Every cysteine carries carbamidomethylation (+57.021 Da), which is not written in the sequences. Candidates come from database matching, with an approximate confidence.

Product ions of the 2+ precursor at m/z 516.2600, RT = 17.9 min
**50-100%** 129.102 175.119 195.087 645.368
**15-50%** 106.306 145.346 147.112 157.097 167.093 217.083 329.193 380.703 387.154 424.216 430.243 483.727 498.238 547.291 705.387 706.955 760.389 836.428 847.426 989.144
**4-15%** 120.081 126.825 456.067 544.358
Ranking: {"SPSDSKTPGR": 0.99}
Modifications: none; Calculated monoisotopic mass: 1030.5043 Da; Precursor error: +1.1 ppm; Backbone bonds with an ion: 6 of 9; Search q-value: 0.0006; Order taken from the database: S1-P2, S5-K6, P8-G9
What each peak is:
157.097  a2
175.119  y1
329.193  y3
380.703  y7(2+)
387.154  b4
424.216  y8(2+)
430.243  y4
645.368  y6
760.389  y7
847.426  y8

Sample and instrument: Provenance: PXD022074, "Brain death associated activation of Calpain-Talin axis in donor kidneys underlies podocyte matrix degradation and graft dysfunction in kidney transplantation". Organism(s): Homo sapiens. Recorded for this sample: run type: fraction series; material: kidney cortex biopsy, pooled; fraction: gel slice 07. Proteolytic enzyme: trypsin. Instrument | Q Exactive HF.